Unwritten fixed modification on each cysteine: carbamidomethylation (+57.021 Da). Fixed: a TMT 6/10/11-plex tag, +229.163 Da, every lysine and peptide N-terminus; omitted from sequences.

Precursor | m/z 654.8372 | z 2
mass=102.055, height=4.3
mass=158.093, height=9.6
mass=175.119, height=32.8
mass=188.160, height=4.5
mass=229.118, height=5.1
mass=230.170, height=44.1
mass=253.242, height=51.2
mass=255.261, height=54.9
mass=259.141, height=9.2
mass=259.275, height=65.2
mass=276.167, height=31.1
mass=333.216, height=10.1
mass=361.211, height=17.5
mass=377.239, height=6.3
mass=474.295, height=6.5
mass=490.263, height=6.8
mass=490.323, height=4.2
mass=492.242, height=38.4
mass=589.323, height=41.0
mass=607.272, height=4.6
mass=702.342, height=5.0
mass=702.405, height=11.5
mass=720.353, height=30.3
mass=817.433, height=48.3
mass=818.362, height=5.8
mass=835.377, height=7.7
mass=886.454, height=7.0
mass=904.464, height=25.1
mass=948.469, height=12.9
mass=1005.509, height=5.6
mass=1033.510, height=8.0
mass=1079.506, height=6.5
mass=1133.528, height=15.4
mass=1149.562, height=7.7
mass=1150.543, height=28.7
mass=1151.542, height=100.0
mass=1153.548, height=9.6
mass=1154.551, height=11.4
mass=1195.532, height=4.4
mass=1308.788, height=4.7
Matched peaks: y1 +R (175.12), y2 +T (276.17), y4 +SE (492.24), y5 +D (607.27), y6 +L (720.35), y7 +D (835.38), y8 +L (948.47), b1 +M (361.21), b2 +L (474.30), b3 +D (589.32), b4 +L (702.41), b5 +D (817.43), b6 +S (904.46), b7 +E (1033.51), y1-NH3 (158.09), y2-NH3 (259.14), y6-H2O (702.34), b6-H2O (886.45), a1 (333.22), a7 (1005.51), LD internal (229.12), Imm-E (102.06), tag ion (230.17)
Best candidate: MLDLDSETR
Estimated confidence: almost certain, 99%
Mods: only the fixed ones | Chemical formula: C51[13C]4H94N13[15N]O20S | Monoisotopic mass: 1307.6594 Da | Error: +0.3 ppm | Intensity explained: 52% | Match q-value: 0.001 | Observed mass: 1307.660 Da

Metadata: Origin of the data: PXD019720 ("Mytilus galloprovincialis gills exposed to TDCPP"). This sample is of Mytilus galloprovincialis origin. Conditions of this sample: run type: fraction series; material: gills; mixed conditions: control, solvent control (acetone) and TDCPP 10 µg/L at 7 and 28 days; extract: high pH reversed-phase peptide fraction; fraction: fraction 2. Digestion protease: trypsin. Note that the instrument was LTQ Orbitrap Elite.